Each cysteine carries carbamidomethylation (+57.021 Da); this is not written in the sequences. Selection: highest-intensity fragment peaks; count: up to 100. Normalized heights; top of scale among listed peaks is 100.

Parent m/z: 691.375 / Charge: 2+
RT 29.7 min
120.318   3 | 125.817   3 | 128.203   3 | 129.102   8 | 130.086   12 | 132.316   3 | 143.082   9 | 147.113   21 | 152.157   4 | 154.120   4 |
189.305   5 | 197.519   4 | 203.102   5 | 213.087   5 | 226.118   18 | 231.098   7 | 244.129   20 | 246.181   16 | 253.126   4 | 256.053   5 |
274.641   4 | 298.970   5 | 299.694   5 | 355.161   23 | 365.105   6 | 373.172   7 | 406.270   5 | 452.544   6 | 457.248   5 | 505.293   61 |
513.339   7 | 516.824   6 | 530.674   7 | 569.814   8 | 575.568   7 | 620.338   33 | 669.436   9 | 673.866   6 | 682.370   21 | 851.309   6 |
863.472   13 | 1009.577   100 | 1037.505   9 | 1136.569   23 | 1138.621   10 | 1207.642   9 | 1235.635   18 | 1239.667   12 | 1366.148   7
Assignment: AATEPNERPAVVK
Conf.: near certain, 99%
Monoisotopic mass: 1380.7361 Da; Cleavages seen: 8 of 12; Taxon: Candida albicans; Neutral mass: 1380.735 Da
Interpreted peaks:
1009.58  y9
505.29  y9^2+
620.34  y11^2+
355.16  b4-18
1136.57  b11
682.37  parent-18^2+
147.11  y1
244.13  b3
1235.64  b12
226.12  b3-18
246.18  y2
130.09  y1-17
1239.67  y11
1138.62  y10
143.08  b2
1207.64  a12
669.44  y6
1037.51  b10
569.81  y10^2+
129.10  y1-18
231.10  int. TE
373.17  b4
513.34  y5
203.10  int. TE-28
213.09  int. TE-18

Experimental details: Taxon: Candida albicans. Conditions of this sample: strain: SC5314; material: biofilm-derived extracellular vesicles; medium: RPMI 1640 with HEPES; time: 48 h biofilm growth. Enzymatic digestion was performed using trypsin. Measurements were performed with Q Exactive HF as the instrument.